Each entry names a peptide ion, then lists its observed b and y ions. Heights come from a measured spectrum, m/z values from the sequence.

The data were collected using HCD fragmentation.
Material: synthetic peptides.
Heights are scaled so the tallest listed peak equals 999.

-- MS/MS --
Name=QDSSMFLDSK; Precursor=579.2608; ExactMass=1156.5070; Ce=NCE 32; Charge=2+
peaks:
147.113/390 "y1",234.145/999 "y2",244.093/168 "b2",305.166/21 "y5^2+",331.125/21 "b3"
349.172/432 "y3",370.686/21 "y6^2+",418.157/12 "b4",462.256/439 "y4",609.324/533 "y5"
740.365/320 "y6",809.350/4 "b7",827.397/179 "y7",914.429/193 "y8",924.377/12 "b8"
1029.456/114 "y9"

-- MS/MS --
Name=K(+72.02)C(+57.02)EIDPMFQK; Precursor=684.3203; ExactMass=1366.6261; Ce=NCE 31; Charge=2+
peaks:
147.113/344 "y1",275.171/182 "y2",422.240/378 "y3",553.280/115 "y4",650.333/999 "y5"
765.360/463 "y6",878.444/127 "y7",1007.487/230 "y8",1221.528/33 "b9"

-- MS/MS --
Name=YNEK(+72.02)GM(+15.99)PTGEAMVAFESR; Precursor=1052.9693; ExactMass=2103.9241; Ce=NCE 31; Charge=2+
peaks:
175.119/300 "y1",262.151/248 "y2",278.114/200 "b2",391.194/348 "y3",407.156/203 "b3"
538.262/347 "y4",607.272/193 "b4",609.299/430 "y5",647.808/67 "y12^2+",664.294/171 "b5"
708.367/153 "y6",784.342/123 "b14^2+",811.329/208 "b6",839.408/219 "y7",849.895/28 "y15^2+"
910.445/151 "y8",1039.488/71 "y9",1096.509/150 "y10",1195.494/34 "b10",1197.557/70 "y11"
1294.610/999 "y12",1441.645/16 "y13",1498.667/168 "y14",1567.677/47 "b14",1698.783/19 "y15"
1827.825/7 "y16"

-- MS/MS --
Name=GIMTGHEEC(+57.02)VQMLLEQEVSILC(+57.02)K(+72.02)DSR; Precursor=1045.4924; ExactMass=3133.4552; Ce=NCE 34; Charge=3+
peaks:
171.113/270 "b2",175.119/976 "y1",262.151/999 "y2",855.367/533 "b8"

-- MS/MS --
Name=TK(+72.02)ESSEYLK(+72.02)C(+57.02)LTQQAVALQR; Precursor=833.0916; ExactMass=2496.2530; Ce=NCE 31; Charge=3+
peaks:
175.119/999 "y1",302.171/347 "b2",303.178/385 "y2",416.262/378 "y3",431.214/236 "b3"
487.299/541 "y4",518.246/78 "b4",586.367/39 "y5",605.796/85 "b9^2+",734.320/111 "b6"
785.463/358 "y7",800.946/130 "y13^2+",856.906/58 "b13^2+",897.384/201 "b7",913.521/307 "y8"
1010.468/123 "b8",1014.569/252 "y9",1127.653/114 "y10"

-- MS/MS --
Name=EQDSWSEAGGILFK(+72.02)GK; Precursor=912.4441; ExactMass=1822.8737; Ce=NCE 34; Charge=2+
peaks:
147.113/782 "y1",204.134/267 "y2",258.108/383 "b2",404.250/502 "y3",551.319/487 "y4"
664.403/347 "y5",834.508/150 "y7",891.530/551 "y8",962.567/488 "y9",1091.609/163 "y10"
1178.642/999 "y11"

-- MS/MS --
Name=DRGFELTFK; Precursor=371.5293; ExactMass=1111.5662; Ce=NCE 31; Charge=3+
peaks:
136.571/2 "b2^2+",147.113/673 "y1",198.118/82 "y3^2+",254.660/31 "y4^2+",272.135/254 "b2"
294.181/400 "y2",303.138/32 "b5^2+",329.157/420 "b3",359.680/16 "b6^2+",392.716/2 "y6^2+"
395.229/888 "y3",476.225/999 "b4",483.738/5 "b8^2+",508.313/630 "y4",605.268/936 "b5"
637.356/83 "y5",718.352/92 "b6",841.445/1 "y7"

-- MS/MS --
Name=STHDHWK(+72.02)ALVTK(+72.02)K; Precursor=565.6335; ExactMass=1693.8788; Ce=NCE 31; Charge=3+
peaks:
147.113/999 "y1",189.087/167 "b2",326.146/17 "b3",330.718/104 "y5^2+",347.229/480 "y2"
382.659/17 "b6^2+",441.173/50 "b4",448.277/561 "y3",482.717/434 "b7^2+",518.236/943 "b8^2+"
547.345/812 "y4",559.334/203 "y8^2+",574.778/244 "b9^2+",578.232/400 "b5",627.864/215 "y9^2+"
660.429/230 "y5",674.836/67 "b11^2+",731.466/805 "y6",753.907/739 "y11^2+",764.311/69 "b6"
804.431/30 "y12^2+",931.582/261 "y7",964.427/147 "b7",1035.464/375 "b8",1117.662/59 "y8"
1247.617/92 "b10"

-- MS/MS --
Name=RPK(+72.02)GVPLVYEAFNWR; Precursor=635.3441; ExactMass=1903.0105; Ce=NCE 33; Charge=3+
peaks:
175.119/112 "y1",227.642/7 "b3^2+",254.161/24 "b2",256.153/16 "b4^2+",305.687/58 "b5^2+"
311.658/15 "y4^2+",354.214/260 "b6^2+",361.198/95 "y2",410.756/85 "b7^2+",454.277/23 "b3"
460.290/100 "b8^2+",475.241/169 "y3",493.230/20 "y7^2+",511.299/80 "b4",541.821/45 "b9^2+"
606.343/17 "b10^2+",610.367/719 "b5",622.310/410 "y4",693.347/880 "y5",707.420/11 "b6"
820.504/999 "b7",822.389/617 "y6",919.572/817 "b8",985.453/855 "y7",1082.636/78 "b9"
1084.521/214 "y8",1197.605/40 "y9",1211.678/26 "b10",1282.715/12 "b11",1294.658/16 "y10"

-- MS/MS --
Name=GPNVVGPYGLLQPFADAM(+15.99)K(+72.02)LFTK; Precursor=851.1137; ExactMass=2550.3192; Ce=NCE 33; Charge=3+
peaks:
147.113/630 "y1",248.160/397 "y2",368.193/501 "b4",395.229/381 "y3",467.261/403 "b5"
954.504/510 "b10",1041.529/487 "y8",1195.647/450 "b12",1292.700/971 "b13",1356.687/999 "y11"

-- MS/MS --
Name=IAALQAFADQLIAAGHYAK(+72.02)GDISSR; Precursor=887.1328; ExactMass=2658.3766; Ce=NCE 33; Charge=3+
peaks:
175.119/50 "y1",185.128/743 "b2",256.166/999 "b3",262.151/35 "y2",349.183/101 "y3"
369.250/110 "b4",462.267/314 "y4",497.308/51 "b5",568.345/53 "b6",577.294/40 "y5"
603.299/83 "y10^2+",631.810/65 "y11^2+",634.315/214 "y6",667.328/72 "y12^2+",702.847/159 "y13^2+"
715.414/16 "b7",759.389/183 "y14^2+",815.931/114 "y15^2+",834.432/152 "y7",879.960/123 "y16^2+"
901.478/18 "b9",905.469/277 "y8",937.474/184 "y17^2+",972.992/279 "y18^2+",1029.536/39 "b10"
1046.526/347 "y19^2+",1068.532/337 "y9",1082.045/381 "y20^2+",1146.074/145 "y21^2+",1202.616/39 "y22^2+"
1205.591/193 "y10",1238.135/37 "y23^2+",1262.612/554 "y11",1273.654/18 "y24^2+",1333.650/465 "y12"
1404.687/762 "y13",1517.771/347 "y14",1630.855/83 "y15",1758.913/27 "y16",1873.940/25 "y17"
1944.977/13 "y18"

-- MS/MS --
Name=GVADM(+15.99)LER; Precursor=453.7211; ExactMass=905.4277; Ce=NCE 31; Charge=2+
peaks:
157.097/942 "b2",175.119/373 "y1",228.134/94 "b3",282.644/62 "y4^2+",304.162/168 "y2"
340.158/62 "y5^2+",343.161/45 "b4",375.676/95 "y6^2+",417.246/111 "y3",490.197/5 "b5"
564.281/216 "y4",603.281/11 "b6",679.308/398 "y5",732.323/31 "b7",750.345/999 "y6"
849.413/17 "y7"

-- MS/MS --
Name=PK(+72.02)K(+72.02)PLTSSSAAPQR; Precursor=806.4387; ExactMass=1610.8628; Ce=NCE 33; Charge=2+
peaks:
175.119/64 "y1",298.176/318 "b2",303.178/7 "y2",400.230/45 "y3",471.267/14 "y4"
498.292/321 "b3",542.305/9 "y5",557.796/17 "y11^2+",595.345/11 "b4",629.337/23 "y6"
657.854/50 "y12^2+",708.429/16 "b5",716.369/31 "y7",803.401/71 "y8",904.448/99 "y9"
1017.532/47 "y10",1114.585/999 "y11",1314.701/226 "y12",1514.817/11 "y13"

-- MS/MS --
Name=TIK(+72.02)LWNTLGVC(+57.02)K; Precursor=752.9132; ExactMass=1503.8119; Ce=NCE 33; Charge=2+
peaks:
147.113/119 "y1",215.139/242 "b2",415.255/999 "b3",463.233/140 "y4",528.339/95 "b4"
714.419/37 "b5",828.461/31 "b6",929.509/12 "b7"